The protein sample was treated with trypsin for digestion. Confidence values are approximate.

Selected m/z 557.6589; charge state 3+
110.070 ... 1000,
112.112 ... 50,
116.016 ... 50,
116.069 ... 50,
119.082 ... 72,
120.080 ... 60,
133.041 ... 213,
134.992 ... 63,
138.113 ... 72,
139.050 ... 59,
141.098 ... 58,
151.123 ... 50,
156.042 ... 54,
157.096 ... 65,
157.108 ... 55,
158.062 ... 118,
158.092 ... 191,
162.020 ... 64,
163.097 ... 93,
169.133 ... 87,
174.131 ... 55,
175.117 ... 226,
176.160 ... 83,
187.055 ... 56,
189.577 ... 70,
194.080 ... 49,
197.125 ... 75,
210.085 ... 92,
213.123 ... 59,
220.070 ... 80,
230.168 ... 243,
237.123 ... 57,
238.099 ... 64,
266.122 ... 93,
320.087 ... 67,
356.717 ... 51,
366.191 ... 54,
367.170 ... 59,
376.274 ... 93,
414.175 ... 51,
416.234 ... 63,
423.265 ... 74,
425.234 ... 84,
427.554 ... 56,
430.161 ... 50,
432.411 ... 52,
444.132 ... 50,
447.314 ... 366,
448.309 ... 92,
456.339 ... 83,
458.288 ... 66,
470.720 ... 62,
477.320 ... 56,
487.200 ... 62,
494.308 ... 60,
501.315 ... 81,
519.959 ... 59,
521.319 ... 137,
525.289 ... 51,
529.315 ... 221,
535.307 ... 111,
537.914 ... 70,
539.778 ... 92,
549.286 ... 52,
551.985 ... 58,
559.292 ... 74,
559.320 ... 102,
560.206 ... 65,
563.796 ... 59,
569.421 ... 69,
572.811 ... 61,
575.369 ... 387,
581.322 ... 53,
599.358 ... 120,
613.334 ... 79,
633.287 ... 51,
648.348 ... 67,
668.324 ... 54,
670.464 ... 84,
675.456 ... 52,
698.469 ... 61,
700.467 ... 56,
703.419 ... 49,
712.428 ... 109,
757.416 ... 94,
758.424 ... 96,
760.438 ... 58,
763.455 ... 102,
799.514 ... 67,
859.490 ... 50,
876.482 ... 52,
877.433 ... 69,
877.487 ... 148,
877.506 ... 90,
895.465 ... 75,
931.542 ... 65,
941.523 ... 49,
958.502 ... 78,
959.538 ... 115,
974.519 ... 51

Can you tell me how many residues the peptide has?
10 residues in total.

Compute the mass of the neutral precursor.
Multiplying (m/z − 1.00728) by 3 gives a neutral mass of 1669.955 Da.

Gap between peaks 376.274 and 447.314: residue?
That is a gap of 71.040, so it matches alanine (A) (residue mass 71.037).

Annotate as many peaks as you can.
376.274 [y1 +K(tmt)], 447.314 [y2 +A], 575.369 [y3 +Q], 712.428 [y4 +H], 356.717 [y4(2+)], 456.339 [b2 +(tmt)-LL], 569.421 [b3 +L], 698.469 [b4 +E], 799.514 [b5 +T], 959.538 [b6 +C(cam)], 648.348 [b9(2+) +HQA], 941.523 [b6-H2O], 670.464 [a4], 931.542 [a6], 551.985 [p-NH3(3+)], 110.070 [imm. H], 133.041 [imm. C(cam)], 230.168 [intact tag]

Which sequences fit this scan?
(tmt)-LLLETC(cam)HQAK(tmt), probability 0.99